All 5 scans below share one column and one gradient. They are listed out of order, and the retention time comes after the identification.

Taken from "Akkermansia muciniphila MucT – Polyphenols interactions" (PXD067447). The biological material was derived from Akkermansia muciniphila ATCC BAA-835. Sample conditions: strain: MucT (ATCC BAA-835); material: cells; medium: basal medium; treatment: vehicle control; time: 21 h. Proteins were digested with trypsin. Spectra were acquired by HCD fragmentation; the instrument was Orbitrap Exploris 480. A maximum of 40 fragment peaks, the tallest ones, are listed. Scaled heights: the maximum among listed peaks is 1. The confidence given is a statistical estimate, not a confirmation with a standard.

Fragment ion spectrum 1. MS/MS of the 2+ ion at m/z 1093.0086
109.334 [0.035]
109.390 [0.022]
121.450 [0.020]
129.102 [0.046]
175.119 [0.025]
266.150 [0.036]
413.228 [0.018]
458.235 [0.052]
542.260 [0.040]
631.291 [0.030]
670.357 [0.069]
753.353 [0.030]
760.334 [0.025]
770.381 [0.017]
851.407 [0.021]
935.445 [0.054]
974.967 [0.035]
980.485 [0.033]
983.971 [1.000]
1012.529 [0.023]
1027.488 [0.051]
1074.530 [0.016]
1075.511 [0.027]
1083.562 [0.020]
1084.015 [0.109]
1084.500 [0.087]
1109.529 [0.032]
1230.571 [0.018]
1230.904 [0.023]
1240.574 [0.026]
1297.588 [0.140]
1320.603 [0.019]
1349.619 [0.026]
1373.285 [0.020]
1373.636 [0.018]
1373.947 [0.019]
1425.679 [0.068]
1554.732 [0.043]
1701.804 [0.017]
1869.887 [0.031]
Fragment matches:
y1 175.12
y7 753.35
y9 980.49
y10 1109.53
y11 1240.57
y12 1297.59
y13 1425.68
y14 1554.73
y15 1701.80
y15(2+) 851.41
y17 1869.89
y17(2+) 935.45
y18(2+) 983.97
y19(2+) 1027.49
b6 631.29
b7 760.33
y18-H2O(2+) 974.97
precursor-NH3(2+) 1084.50
int PPA 266.15
int PPAFE 542.26
int PPAFEK 670.36
Assignment: MSPPAFEKGMENLTSCVTSR
How sure: 99%
Next best: none close
tR = 36.5 min

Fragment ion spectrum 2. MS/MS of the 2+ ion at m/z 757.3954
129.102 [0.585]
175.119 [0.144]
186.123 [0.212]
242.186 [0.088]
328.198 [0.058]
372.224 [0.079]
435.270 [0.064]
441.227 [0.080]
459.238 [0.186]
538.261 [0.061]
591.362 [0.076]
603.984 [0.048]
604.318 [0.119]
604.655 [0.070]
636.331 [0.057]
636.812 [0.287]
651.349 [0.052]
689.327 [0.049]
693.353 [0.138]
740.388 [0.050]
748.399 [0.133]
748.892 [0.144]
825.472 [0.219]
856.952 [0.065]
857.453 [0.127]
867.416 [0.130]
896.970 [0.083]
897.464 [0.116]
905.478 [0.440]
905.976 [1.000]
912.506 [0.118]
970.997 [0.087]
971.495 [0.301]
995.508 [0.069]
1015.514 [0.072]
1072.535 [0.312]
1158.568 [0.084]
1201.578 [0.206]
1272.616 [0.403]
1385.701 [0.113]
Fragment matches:
y1 175.12
y3 435.27
y5 591.36
y7 825.47
y8 912.51
y9 1015.51
y10 1072.54
y11 1201.58
y12 1272.62
y12(2+) 636.81
y13 1385.70
y13(2+) 693.35
b2 242.19
b7 689.33
precursor-H2O(2+) 748.40
precursor-NH3(2+) 748.89
Assignment: KLAEGCSPHGVIFR
How sure: 90%
Next best: none close
tR = 19.1 min

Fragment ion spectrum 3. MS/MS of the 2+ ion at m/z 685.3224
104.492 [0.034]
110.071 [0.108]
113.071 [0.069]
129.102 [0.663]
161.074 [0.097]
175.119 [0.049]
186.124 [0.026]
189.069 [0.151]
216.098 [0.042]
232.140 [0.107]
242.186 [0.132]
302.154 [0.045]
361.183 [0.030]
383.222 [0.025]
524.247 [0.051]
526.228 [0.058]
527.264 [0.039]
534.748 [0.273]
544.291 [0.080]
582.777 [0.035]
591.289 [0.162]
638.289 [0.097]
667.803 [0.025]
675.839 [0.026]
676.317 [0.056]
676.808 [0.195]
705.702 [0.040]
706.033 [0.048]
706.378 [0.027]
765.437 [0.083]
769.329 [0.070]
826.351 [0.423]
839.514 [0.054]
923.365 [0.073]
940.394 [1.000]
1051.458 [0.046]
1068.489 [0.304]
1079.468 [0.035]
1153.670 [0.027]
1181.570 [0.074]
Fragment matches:
y1 175.12
y2 232.14
y3 361.18
y4 524.25
y5 638.29
y6 769.33
y7 826.35
y8 940.39
y9 1068.49
y9(2+) 534.75
y10 1181.57
y10(2+) 591.29
b2 189.07
b3 302.15
b5 544.29
y8-NH3 923.37
y9-NH3 1051.46
y10-NH3(2+) 582.78
b5-NH3 527.26
a2 161.07
precursor-H2O(2+) 676.32
precursor-NH3(2+) 676.81
int LK 242.19
Assignment: GMLKNGMNYEGR
How sure: 99%
Next best: none close
tR = 15.5 min

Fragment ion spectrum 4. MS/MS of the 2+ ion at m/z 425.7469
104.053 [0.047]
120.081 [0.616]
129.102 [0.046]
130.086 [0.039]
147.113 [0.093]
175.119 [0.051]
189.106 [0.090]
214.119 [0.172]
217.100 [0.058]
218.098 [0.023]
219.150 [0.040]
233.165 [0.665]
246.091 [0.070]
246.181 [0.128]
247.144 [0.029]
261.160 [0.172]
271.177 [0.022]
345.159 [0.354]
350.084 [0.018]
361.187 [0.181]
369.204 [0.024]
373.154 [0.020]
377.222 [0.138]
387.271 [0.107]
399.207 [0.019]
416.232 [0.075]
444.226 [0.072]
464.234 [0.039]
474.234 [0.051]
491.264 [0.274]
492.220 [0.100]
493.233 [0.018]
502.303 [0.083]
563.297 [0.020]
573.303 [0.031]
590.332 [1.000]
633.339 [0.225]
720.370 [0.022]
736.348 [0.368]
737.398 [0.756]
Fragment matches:
y1 147.11
y2 246.18
y3 377.22
y4 491.26
y5 590.33
y6 737.40
y6(2+) 369.20
b2 261.16
y1-H2O 129.10
y1-NH3 130.09
y4-NH3 474.23
y5-NH3 573.30
y6-NH3 720.37
a2 233.17
int VN 214.12
int NM-CO 218.10
int FV-CO 219.15
int NM 246.09
int FV 247.14
int VNM 345.16
int FVN 361.19
int VNMV 444.23
imm(M) 104.05
imm(F) 120.08
Assignment: LFVNMVK
How sure: 99%
Next best: none close
tR = 26.7 min

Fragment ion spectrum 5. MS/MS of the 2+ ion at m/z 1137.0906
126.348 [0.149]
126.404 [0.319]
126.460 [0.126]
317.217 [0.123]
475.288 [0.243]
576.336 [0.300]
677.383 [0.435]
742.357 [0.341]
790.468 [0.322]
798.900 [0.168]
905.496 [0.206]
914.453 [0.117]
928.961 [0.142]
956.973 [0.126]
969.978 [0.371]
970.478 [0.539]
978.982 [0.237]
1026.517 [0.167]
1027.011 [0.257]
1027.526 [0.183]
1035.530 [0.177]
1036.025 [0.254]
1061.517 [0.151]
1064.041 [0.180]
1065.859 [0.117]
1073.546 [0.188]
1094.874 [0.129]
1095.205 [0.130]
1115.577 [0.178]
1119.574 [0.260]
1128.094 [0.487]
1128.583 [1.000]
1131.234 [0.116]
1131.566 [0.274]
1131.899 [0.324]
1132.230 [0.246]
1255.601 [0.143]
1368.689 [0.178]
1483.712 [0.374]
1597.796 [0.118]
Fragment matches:
y3 317.22
y5 475.29
y6 576.34
y7 677.38
y8 790.47
y9 905.50
b8 914.45
b9 1061.52
b11 1255.60
b12 1368.69
b13 1483.71
b13(2+) 742.36
b14(2+) 798.90
b18(2+) 978.98
b19(2+) 1035.53
b20(2+) 1064.04
b18-H2O(2+) 969.98
b18-NH3(2+) 970.48
b19-H2O(2+) 1026.52
b19-NH3(2+) 1027.01
precursor-H2O(2+) 1128.09
precursor-NH3(2+) 1128.58
b19(2+) 13C 1036.03
Assignment: GTHEYRGLFGHIDITTGTLGK
How sure: 98%
Next best: none close
tR = 29.0 min